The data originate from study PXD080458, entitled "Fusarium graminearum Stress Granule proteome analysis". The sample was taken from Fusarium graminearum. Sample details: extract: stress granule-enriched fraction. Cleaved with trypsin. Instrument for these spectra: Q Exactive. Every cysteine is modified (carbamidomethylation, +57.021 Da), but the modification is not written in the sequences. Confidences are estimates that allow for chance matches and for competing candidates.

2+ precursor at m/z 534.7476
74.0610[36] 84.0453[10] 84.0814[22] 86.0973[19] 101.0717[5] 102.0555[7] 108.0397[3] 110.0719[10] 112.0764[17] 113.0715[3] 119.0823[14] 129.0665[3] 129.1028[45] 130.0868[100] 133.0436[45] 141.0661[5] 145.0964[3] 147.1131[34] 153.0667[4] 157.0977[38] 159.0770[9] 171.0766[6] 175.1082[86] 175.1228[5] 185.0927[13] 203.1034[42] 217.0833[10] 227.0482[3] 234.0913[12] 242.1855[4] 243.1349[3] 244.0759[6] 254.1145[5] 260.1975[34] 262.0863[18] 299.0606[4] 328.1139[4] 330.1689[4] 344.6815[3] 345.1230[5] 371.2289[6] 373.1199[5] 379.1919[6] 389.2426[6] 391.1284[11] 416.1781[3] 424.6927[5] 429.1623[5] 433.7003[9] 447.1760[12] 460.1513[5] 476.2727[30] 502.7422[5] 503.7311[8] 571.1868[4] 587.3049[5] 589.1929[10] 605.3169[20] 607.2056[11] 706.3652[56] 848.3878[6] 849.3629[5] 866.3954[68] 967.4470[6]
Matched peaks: y1+ at 147.1131; y2+ at 260.1975; y3+ at 389.2426; y4+ at 476.2727; y5+ at 605.3169; y6+ at 706.3652; y7+ at 866.3954; y7++ at 433.7003; y8+ at 967.4470; b2+ at 203.1034; y1-H2O+ at 129.1028; y1-NH3+ at 130.0868; y2-H2O+ at 242.1855; y3-H2O+ at 371.2289; y5-H2O+ at 587.3049; y6-H2O++ at 344.6815; y7-H2O+ at 848.3878; y7-NH3+ at 849.3629; y7-H2O++ at 424.6927; b2-H2O+ at 185.0927; b3-H2O+ at 345.1230; a1+ at 74.0610; a2+ at 175.1082; internal ES at 217.0833; internal TC-CO at 234.0913; internal EI at 243.1349; internal TC-H2O at 244.0759; internal TC at 262.0863; internal SEI at 330.1689; internal CTE-H2O at 373.1199; internal CTE at 391.1284; internal TESE at 447.1760; imm E-H2O at 84.0453; imm K-NH3 at 84.0814; imm L/I at 86.0973; imm E at 102.0555; imm C(cam) at 133.0436
Proposed peptide: TTCTESEIK
Confidence: 0.99
Alternative assignments: none
PTMs: only the fixed ones
Elemental formula: C42H73N11O19S
Precursor mass error: +0.1 ppm
Intensity explained: 80%
Bond coverage: 8 of 8
Organism: Gibberella zeae
Residues whose order the peaks leave open: none